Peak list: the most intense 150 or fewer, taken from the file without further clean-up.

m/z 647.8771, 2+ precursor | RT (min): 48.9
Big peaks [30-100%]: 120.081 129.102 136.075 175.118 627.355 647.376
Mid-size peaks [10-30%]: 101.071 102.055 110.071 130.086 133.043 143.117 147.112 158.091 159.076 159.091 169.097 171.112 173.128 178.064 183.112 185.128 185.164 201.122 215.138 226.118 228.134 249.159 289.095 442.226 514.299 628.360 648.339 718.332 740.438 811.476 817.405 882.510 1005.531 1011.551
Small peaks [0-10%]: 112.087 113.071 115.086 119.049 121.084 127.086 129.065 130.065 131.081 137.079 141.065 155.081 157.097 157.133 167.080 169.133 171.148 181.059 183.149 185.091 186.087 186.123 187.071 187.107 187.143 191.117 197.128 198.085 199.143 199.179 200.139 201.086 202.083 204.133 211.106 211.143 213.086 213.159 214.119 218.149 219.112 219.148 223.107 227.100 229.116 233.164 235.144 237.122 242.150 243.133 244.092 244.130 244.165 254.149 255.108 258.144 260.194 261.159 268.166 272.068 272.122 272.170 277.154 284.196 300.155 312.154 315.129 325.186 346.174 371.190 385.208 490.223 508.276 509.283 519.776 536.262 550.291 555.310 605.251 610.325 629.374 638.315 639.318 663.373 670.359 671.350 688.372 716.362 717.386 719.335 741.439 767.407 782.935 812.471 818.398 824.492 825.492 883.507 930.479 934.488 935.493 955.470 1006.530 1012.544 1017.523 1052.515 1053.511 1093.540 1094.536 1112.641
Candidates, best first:
1. LGIEAAIPQVQR	99%
Chemical formula: C57H99N17O17
Calculated mass: 1293.7405 Da
Error: -0.6 ppm
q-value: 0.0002
Species: Phaeodactylum tricornutum
Observed mass: 1293.740 Da
Peak assignments: [(101.071, "immonium Q"), (102.055, "immonium E"), (112.087, "immonium R-NH3"), (143.117, "a(2)"), (158.091, "y(1)-NH3"), (171.112, "b(2)"), (175.118, "y(1)"), (272.122, "internal-EAA"), (284.196, "b(3)"), (300.155, "internal-GIE"), (325.186, "internal-PQV"), (371.190, "internal-GIEA"), (385.208, "internal-IEAA"), (555.310, "b(6)"), (610.325, "y(5)-NH3"), (627.355, "y(5)"), (628.360, "y(5) M+1"), (740.438, "y(6)"), (741.439, "y(6) M+1"), (811.476, "y(7)"), (882.510, "y(8)"), (883.507, "y(8) M+1"), (1011.551, "y(9)")]

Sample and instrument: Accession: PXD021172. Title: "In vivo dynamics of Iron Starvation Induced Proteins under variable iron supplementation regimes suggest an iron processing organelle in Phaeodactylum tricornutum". The biological source of the sample is Phaeodactylum tricornutum. Sample conditions: material: cells. The peptides result from digestion with trypsin. Measured on Q Exactive Plus.